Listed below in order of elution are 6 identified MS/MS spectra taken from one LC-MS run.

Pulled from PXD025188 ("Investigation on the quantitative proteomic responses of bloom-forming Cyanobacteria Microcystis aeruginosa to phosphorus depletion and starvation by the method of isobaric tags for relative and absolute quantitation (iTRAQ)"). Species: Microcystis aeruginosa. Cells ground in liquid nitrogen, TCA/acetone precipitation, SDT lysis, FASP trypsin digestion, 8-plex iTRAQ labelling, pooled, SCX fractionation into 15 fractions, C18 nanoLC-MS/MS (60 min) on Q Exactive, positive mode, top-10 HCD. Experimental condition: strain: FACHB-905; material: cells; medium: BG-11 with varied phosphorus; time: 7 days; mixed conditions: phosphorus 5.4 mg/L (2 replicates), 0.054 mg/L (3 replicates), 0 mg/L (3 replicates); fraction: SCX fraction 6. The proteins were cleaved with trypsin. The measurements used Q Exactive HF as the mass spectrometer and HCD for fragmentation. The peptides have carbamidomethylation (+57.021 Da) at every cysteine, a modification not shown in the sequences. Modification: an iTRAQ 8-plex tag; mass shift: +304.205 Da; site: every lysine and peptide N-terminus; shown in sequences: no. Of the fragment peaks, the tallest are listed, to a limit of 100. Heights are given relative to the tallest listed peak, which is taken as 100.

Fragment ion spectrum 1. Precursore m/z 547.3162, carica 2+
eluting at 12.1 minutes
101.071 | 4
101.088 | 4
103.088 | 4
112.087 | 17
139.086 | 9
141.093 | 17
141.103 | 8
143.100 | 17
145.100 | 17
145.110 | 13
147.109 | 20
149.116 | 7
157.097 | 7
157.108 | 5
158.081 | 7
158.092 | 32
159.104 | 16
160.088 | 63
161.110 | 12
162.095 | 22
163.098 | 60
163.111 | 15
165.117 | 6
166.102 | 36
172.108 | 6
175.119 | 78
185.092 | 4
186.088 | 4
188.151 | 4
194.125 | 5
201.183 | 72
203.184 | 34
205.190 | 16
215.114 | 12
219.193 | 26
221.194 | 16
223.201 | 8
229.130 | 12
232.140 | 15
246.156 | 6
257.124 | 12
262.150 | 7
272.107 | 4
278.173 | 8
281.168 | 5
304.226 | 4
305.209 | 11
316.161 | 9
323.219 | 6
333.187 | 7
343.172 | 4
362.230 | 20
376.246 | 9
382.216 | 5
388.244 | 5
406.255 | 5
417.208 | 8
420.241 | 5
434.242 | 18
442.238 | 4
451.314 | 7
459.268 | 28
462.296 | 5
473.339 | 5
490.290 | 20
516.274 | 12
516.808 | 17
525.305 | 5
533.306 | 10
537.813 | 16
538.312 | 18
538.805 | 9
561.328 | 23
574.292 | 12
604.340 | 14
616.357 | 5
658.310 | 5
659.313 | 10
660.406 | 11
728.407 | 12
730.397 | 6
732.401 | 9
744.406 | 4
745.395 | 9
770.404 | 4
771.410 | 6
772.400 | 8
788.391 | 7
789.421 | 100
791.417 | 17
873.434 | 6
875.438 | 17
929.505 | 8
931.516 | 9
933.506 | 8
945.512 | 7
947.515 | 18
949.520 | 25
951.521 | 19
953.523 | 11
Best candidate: GQAVTTGR
Confidence: near certain
Close rivals: none
Interpreted peaks:
mz,ion
101.071,immonium Q
112.087,immonium R-NH3
157.108,y1-H2O
158.092,y1-NH3
175.119,y1
215.114,y2-NH3
232.140,y2
316.161,y3-NH3
333.187,y3
362.230,b1
417.208,y4-NH3
434.242,y4
462.296,a2
490.290,b2
516.274,y5-NH3
533.306,y5
538.312,parent-H2O(2+)
538.805,parent-NH3(2+)
561.328,b3
604.340,y6
660.406,b4
732.401,y7
744.406,b5-NH3

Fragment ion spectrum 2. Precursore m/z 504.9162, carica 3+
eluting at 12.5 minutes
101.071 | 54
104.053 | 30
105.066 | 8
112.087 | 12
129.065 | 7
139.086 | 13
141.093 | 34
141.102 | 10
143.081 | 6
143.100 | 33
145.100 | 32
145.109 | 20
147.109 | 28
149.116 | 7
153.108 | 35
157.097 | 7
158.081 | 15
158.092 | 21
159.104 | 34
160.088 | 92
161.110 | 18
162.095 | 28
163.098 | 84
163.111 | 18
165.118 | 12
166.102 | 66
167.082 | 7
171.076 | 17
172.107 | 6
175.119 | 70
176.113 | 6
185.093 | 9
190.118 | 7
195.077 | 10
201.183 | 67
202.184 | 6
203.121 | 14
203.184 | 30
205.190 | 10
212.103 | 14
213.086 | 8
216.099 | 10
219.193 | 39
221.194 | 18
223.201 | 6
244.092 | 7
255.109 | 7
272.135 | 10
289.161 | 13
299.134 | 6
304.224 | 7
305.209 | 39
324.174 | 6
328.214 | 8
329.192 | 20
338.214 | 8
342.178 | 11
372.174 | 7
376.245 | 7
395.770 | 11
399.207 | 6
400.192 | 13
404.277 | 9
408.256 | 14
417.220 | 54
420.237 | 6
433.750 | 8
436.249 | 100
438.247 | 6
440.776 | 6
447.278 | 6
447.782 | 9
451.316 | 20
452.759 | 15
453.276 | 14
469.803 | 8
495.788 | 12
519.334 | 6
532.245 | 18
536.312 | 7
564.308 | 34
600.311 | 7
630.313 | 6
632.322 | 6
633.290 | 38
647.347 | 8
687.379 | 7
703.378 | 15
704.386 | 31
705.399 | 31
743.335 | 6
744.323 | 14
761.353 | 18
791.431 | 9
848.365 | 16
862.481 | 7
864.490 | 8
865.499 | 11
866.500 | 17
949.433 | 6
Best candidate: MQTSQTDQNR
Confidence: near certain
Close rivals: none
Interpreted peaks:
mz,ion
101.071,immonium Q
104.053,immonium M
112.087,immonium R-NH3
158.092,y1-NH3
175.119,y1
272.135,y2-NH3
289.161,y2
372.174,y6-H2O(2+)
399.207,y3-H2O
400.192,y3-NH3
408.256,a1
417.220,y3
436.249,b1
532.245,y4
536.312,a2
564.308,b2
633.290,y5
647.347,b3-H2O
743.335,y6-H2O
744.323,y6-NH3
761.353,y6
949.433,y8

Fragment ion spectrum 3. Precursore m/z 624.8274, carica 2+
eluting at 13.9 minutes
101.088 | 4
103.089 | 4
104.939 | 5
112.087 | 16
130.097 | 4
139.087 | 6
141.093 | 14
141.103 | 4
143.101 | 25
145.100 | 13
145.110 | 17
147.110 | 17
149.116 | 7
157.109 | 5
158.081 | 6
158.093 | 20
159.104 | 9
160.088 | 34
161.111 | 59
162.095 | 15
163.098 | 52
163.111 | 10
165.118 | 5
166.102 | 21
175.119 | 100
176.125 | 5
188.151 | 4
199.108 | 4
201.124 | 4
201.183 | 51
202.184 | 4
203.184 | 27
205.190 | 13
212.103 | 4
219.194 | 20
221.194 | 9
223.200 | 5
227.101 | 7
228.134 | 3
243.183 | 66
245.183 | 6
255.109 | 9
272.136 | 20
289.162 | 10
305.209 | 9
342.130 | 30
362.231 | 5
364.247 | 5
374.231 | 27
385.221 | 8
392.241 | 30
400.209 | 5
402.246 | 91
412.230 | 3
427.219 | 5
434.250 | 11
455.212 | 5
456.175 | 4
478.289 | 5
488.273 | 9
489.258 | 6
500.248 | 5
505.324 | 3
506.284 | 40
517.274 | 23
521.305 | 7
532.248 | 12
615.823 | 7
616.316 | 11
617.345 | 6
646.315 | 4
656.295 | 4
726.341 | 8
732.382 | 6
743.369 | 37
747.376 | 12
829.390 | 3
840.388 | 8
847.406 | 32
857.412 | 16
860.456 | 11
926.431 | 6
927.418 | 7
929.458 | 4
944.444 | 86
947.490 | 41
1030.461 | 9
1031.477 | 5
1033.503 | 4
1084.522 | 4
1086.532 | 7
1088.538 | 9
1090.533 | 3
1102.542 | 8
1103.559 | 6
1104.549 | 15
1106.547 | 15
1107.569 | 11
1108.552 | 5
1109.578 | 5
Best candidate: SNPEDINR
Confidence: near certain
Close rivals: none
Interpreted peaks:
mz,ion
112.087,immonium R-NH3
157.109,y1-H2O
158.093,y1-NH3
175.119,y1
176.125,y1 iso1
272.136,y2-NH3
289.162,y2
342.130,internal PED
364.247,a1
385.221,y3-NH3
392.241,b1
402.246,y3
455.212,internal PEDI
456.175,internal NPED
478.289,a2
488.273,b2-H2O
489.258,b2-NH3
500.248,y4-NH3
506.284,b2
517.274,y4
615.823,parent-H2O(2+)
616.316,parent-NH3(2+)
646.315,y5
726.341,y6-NH3
732.382,b4
743.369,y6
840.388,y7-NH3
847.406,b5
857.412,y7

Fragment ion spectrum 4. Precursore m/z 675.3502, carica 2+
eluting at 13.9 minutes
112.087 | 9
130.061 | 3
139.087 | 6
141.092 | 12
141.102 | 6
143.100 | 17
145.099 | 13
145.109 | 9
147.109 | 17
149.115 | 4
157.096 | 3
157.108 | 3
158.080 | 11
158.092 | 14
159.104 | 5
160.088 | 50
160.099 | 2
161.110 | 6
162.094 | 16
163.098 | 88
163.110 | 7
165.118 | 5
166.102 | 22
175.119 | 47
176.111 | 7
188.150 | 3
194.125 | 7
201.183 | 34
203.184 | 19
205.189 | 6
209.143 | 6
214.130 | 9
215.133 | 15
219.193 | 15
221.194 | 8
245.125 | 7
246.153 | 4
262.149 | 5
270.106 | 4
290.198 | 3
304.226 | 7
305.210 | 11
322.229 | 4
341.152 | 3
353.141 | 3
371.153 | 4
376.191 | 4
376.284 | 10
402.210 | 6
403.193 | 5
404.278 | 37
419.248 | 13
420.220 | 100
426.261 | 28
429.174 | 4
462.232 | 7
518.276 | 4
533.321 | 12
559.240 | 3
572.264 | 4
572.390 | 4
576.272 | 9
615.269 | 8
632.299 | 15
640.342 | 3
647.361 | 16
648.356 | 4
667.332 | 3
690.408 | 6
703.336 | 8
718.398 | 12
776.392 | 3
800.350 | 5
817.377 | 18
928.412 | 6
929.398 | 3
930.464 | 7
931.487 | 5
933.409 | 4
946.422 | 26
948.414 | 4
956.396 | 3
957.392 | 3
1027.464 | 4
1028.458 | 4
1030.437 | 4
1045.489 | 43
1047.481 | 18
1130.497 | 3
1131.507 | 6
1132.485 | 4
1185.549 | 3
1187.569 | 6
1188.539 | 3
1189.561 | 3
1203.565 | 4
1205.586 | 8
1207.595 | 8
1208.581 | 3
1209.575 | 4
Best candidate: VENAPDGTSR
Confidence: near certain
Close rivals: none
Interpreted peaks:
mz,ion
112.087,immonium R-NH3
157.108,y1-H2O
158.092,y1-NH3
175.119,y1
245.125,y2-NH3
262.149,y2
270.106,internal PDG
305.210,tag ion
371.153,internal PDGT
376.284,a1
402.210,y4-H2O
403.193,y4-NH3
404.278,b1
420.220,y4
533.321,b2
615.269,y6-NH3
632.299,y6
647.361,b3
690.408,a4
703.336,y7
718.398,b4
800.350,y8-NH3
817.377,y8
928.412,y9-H2O
929.398,y9-NH3
946.422,y9

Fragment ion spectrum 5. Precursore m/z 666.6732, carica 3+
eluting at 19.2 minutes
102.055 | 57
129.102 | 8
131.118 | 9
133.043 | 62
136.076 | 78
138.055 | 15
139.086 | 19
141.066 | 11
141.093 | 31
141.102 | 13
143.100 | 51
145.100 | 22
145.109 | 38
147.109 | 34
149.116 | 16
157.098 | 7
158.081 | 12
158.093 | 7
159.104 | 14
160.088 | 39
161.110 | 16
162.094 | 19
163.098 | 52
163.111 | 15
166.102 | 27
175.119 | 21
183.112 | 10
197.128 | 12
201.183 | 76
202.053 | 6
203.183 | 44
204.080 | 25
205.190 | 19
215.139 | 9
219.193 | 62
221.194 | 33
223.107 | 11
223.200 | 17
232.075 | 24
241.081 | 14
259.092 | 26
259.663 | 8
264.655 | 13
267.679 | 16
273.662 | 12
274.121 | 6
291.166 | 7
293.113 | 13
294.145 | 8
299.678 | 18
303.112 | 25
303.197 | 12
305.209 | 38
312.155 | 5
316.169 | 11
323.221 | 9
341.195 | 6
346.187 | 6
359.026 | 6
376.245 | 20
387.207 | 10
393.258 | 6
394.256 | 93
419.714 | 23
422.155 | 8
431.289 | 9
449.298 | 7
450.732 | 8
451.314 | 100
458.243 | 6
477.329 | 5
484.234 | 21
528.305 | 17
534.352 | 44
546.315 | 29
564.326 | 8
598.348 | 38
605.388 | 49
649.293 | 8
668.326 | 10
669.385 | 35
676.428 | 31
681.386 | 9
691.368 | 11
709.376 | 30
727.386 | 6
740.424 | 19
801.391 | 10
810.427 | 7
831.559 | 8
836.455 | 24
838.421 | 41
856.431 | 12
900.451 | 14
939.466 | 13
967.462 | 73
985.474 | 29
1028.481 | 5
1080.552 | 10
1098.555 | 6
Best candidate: ATSYEEICAAM[Oxidation]K
Confidence: near certain
Close rivals: none
Interpreted peaks:
mz,ion
102.055,immonium E
133.043,immonium C(cam)
136.076,immonium Y
267.679,y2-CH4SO(2+)
291.166,y2-NH3(2+)
299.678,y2(2+)
303.112,internal CAA
305.209,tag ion
376.245,b1
422.155,internal YEE
449.298,a2
450.732,y5(2+)
451.314,y1
534.352,y2-CH4SO
546.315,b3-H2O
564.326,b3
598.348,y2
605.388,y3-CH4SO
669.385,y3
676.428,y4-CH4SO
709.376,b4-H2O
727.386,b4
740.424,y4
836.455,y5-CH4SO
838.421,b5-H2O
856.431,b5
900.451,y5
967.462,b6-H2O
985.474,b6
1080.552,b7-H2O
1098.555,b7

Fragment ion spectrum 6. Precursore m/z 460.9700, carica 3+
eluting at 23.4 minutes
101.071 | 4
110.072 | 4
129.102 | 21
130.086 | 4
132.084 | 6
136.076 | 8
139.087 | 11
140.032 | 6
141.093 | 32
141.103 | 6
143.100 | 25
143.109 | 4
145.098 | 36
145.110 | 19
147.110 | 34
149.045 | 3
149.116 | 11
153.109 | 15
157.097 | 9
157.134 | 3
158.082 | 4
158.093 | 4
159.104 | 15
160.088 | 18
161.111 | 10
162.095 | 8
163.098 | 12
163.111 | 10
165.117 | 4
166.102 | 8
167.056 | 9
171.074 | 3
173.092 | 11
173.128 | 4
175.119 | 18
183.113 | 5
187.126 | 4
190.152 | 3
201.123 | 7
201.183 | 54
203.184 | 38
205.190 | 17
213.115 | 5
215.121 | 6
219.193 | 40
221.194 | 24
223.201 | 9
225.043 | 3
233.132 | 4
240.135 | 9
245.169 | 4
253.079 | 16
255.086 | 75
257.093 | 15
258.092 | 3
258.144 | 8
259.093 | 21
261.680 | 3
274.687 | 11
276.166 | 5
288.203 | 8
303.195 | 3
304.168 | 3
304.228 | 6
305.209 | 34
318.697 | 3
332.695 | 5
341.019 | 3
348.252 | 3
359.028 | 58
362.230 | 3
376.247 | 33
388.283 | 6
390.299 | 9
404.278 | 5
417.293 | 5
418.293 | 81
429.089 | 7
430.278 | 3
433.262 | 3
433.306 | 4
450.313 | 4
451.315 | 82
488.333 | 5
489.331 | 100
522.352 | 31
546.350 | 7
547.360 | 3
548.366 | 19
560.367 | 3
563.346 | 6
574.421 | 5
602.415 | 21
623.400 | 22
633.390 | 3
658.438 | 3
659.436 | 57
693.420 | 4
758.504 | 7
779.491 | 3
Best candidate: LAIGVTAK
Confidence: near certain
Close rivals: none
Interpreted peaks:
mz,ion
240.135,internal GVT-H2O
258.144,internal GVT
261.680,y2(2+)
303.195,y3-H2O(2+)
305.209,tag ion
390.299,a1
418.293,b1
433.306,y1-H2O
451.315,y1
489.331,b2
522.352,y2
574.421,a3
602.415,b3
623.400,y3
659.436,b4
758.504,b5
779.491,y5